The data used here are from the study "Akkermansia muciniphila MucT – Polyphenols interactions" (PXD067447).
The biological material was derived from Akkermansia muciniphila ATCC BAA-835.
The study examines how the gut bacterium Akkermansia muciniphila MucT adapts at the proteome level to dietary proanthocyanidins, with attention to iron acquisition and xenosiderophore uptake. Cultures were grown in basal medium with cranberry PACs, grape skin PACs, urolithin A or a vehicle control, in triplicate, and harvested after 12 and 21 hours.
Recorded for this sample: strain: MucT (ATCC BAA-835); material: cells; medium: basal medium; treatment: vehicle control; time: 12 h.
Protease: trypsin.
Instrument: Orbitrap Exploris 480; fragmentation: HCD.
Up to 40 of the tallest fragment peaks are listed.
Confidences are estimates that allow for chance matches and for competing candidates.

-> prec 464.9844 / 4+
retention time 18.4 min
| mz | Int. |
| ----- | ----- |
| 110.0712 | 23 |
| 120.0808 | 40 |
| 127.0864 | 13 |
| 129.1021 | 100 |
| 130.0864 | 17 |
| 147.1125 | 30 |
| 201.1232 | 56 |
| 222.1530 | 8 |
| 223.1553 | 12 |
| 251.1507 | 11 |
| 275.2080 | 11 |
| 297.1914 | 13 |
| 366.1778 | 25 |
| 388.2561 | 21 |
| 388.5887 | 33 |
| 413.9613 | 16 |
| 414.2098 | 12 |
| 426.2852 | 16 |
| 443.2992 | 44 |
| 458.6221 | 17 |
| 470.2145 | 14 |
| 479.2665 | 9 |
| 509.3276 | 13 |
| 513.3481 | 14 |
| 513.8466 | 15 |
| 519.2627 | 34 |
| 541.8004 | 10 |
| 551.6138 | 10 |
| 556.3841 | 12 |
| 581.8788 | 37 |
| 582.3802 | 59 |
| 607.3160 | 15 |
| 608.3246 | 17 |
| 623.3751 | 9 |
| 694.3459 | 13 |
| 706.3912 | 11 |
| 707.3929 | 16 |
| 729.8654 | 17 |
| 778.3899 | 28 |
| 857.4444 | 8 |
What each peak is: immonium F 120.08 | y1-18 129.10 | y1-17 130.09 | y1 147.11 | y2 275.21 | y14^4 413.96 | y14^4+i 414.21 | y13^3 519.26 | y9^2 541.80 | y14^3 551.61 | y10^2 607.32 | y11^2 694.35 | y12^2 729.87 | y13^2 778.39
Top candidate: FGPPAC[Propionamide]MPRDPENVKK [strong, 90%]
Molecular formula: C81H129N23O23S2
Theoretical neutral mass: 1855.9073 Da
Error: +0.6 ppm
Matched intensity: 40%
Cleavages seen: 8 of 15
Source protein: Enterotoxin (Amuc_0216, B2UMB0)
Protein positions: 676-691
Precursor neutral mass: 1855.908 Da